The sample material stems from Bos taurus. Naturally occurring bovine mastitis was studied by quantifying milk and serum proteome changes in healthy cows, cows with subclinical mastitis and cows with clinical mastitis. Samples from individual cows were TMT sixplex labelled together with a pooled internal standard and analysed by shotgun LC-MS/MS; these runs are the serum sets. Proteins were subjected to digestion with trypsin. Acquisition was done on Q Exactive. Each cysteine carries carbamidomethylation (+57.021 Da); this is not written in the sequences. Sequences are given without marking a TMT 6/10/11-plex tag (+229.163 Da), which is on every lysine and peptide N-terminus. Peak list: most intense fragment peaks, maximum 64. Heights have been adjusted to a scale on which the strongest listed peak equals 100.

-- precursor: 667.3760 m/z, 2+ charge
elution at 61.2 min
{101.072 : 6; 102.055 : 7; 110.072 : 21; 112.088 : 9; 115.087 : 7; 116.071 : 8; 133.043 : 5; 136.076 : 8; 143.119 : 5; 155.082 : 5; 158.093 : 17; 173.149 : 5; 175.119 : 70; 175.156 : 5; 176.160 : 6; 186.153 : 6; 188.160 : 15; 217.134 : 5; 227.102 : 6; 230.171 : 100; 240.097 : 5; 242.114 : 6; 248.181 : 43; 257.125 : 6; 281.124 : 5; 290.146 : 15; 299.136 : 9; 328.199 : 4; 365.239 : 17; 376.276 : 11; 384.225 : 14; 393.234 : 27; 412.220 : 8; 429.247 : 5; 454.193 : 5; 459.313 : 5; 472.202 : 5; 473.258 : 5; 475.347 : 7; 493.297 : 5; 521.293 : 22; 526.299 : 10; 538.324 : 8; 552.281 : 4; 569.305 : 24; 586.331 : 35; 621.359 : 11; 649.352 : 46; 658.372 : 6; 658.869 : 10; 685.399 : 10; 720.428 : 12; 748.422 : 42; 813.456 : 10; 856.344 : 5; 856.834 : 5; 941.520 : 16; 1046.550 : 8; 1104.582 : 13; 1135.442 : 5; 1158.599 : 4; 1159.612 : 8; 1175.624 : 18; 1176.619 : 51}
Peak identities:
175.119 → y(1) +R
586.331 → y(6)
685.399 → y(7) +V
813.456 → y(8) +Q
941.520 → y(9) +Q
393.234 → b(1) +Y
521.293 → b(2) +Q
649.352 → b(3) +Q
748.422 → b(4) +V
1046.550 → b(8)
158.093 → y(1)-17
328.199 → y(3)-17
569.305 → y(6)-17
365.239 → a(1)
493.297 → a(2)
621.359 → a(3)
720.428 → a(4)
658.372 → prec-18^2
658.869 → prec-17^2
155.082 → internal-PG
242.114 → internal-PGS
257.125 → internal-QQ
299.136 → internal-PGSG
412.220 → internal-PGSGL
101.072 → immonium Q
112.088 → immonium R-17
136.076 → immonium Y
230.171 → whole tag
Call: YQQVPGSGLR, probability 99%
PTMs: only the fixed ones
Formula: C56[13C]4H97N16[15N]O17
Calculated mass: 1332.7353 Da
Precursor error: +1.6 ppm